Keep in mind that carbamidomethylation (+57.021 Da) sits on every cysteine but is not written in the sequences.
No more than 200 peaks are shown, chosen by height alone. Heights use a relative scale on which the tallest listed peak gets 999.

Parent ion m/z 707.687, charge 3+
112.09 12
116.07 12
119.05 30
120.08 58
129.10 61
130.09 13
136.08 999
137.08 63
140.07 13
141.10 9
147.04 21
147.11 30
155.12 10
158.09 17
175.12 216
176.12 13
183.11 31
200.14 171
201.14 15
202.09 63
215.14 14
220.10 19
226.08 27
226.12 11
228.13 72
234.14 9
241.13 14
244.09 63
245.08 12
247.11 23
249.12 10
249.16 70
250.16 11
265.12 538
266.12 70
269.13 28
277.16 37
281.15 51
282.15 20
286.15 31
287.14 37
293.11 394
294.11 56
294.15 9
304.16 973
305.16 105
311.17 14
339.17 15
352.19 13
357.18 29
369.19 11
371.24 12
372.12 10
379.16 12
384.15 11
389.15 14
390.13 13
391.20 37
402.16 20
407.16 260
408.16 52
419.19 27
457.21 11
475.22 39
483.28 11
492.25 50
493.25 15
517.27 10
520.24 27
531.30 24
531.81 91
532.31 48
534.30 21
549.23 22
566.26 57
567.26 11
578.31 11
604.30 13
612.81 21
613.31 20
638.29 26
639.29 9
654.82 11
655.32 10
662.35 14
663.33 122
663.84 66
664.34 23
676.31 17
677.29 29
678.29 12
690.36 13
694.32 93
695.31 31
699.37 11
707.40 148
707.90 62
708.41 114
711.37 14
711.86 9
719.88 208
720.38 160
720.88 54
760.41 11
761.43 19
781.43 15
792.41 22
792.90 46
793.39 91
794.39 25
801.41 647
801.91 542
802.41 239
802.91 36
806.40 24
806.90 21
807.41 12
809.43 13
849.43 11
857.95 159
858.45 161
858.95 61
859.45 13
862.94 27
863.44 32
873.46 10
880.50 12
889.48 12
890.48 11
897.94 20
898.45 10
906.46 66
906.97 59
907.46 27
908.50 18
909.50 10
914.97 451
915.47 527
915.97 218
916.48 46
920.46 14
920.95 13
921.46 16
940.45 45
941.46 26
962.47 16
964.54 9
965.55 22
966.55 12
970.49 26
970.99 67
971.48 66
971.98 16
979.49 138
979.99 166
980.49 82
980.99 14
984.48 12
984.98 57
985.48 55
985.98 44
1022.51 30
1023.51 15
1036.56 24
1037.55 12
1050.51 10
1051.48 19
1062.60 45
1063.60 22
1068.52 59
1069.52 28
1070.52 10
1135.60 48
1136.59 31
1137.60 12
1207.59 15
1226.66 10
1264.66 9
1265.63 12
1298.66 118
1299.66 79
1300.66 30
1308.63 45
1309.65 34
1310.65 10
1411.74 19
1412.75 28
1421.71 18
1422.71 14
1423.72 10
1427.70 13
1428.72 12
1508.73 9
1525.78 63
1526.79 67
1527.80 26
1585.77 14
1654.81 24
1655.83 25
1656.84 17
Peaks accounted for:
175.12,y1 +R
304.16,y2 +E
419.19,y3 +D
566.26,y4 +F
694.32,y5 +Q
793.39,y6 +V
940.45,y7 +F
1068.52,y8 +Q
612.81,y9^2 +R
663.33,y10^2 +T
719.88,y11^2 +I
801.41,y12^2 +Y
857.95,y13^2 +I
914.97,y14^2 +N
979.49,y15^2 +E
293.11,b2 +YE
407.16,b3 +N
520.24,b4 +I
158.09,y1-NH3
286.15,y2-H2O
287.14,y2-NH3
402.16,y3-NH3
549.23,y4-NH3
676.31,y5-H2O
677.29,y5-NH3
1051.48,y8-NH3
1207.59,y9-NH3
604.30,y9-NH3^2
1308.63,y10-NH3
654.82,y10-NH3^2
1421.71,y11-NH3
711.37,y11-NH3^2
792.41,y12-H2O^2
792.90,y12-NH3^2
906.46,y14-NH3^2
970.49,y15-H2O^2
970.99,y15-NH3^2
389.15,b3-H2O
390.13,b3-NH3
265.12,a2
379.16,a3
492.25,a4
200.14,internal NI-CO
215.14,internal IT
226.08,internal EN-H2O
228.13,internal NI
244.09,internal EN
245.08,internal DE
249.16,internal IY-CO
277.16,internal IY
339.17,internal ENI-H2O
357.18,internal ENI
371.24,internal ITR
391.20,internal NIY
531.30,internal RQFV
534.30,internal YITR
112.09,immonium R-NH3
120.08,immonium F
136.08,immonium Y
137.08,immonium Y M+1
176.12,y1 M+1
201.14,internal NI-CO M+1
250.16,internal IY-CO M+1
266.12,a2 M+1
294.11,b2 M+1
305.16,y2 M+1
408.16,b3 M+1
493.25,a4 M+1
567.26,y4 M+1
613.31,y9^2 M+1
663.84,y10^2 M+1
664.34,y10^2 M+2
678.29,y5-NH3 M+1
695.31,y5 M+1
711.86,y11-NH3^2 M+1
720.38,y11^2 M+1
720.88,y11^2 M+2
794.39,y6 M+1
801.91,y12^2 M+1
802.41,y12^2 M+2
802.91,y12^2 M+3
858.45,y13^2 M+1
858.95,y13^2 M+2
859.45,y13^2 M+3
906.97,y14-NH3^2 M+1
907.46,y14-NH3^2 M+2
915.47,y14^2 M+1
915.97,y14^2 M+2
916.48,y14^2 M+3
941.46,y7 M+1
971.48,y15-NH3^2 M+1
971.98,y15-NH3^2 M+2
979.99,y15^2 M+1
980.49,y15^2 M+2
980.99,y15^2 M+3
1069.52,y8 M+1
1309.65,y10-NH3 M+1
1310.65,y10-NH3 M+2
1422.71,y11-NH3 M+1
1423.72,y11-NH3 M+2
Interpretation: YENIYITRQFVQFDER, 0.99
PTMs: none
Formula: C97H141N25O29
Matched intensity: 80%
Bond coverage: 15 of 15
Neutral mass: 2120.039 Da
Residues whose order the peaks leave open: none

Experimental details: Conditions of this sample: run type: standard. Fragmentation: HCD. Material: synthetic peptides.